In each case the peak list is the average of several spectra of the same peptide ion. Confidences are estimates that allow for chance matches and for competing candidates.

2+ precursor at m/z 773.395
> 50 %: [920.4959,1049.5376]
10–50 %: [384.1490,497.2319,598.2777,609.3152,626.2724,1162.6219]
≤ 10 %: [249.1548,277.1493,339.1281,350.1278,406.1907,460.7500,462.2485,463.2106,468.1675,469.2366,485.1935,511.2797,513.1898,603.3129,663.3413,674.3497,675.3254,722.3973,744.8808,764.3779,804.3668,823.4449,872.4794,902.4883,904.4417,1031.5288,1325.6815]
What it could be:
* GYYIEPTIFTDVK [0.99]
Elemental formula: C74H108N14O22; Calculated mass: 1544.7763 Da; Matched intensity: 87%
Explained peaks:
- YI-28 internal, 249.1548
- YI internal, 277.1493
- b3, 384.1490
- YIE internal, 406.1907
- y8^2, 460.7500
- y4, 462.2485
- FTDV internal, 463.2106
- a4, 469.2366
- b4, 497.2319
- a5, 598.2777
- y5, 609.3152
- b5, 626.2724
- y11^2, 663.3413
- PTIFTD internal, 675.3254
- y6, 722.3973
- y12^2, 744.8808
- precursor-18^2, 764.3779
- y7, 823.4449
- y8-18, 902.4883
- y8, 920.4959
- y9-18, 1031.5288
- y9, 1049.5376
- y10, 1162.6219
- y11, 1325.6815

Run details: Species of origin: Zea mays. Which fragmentation method? CID.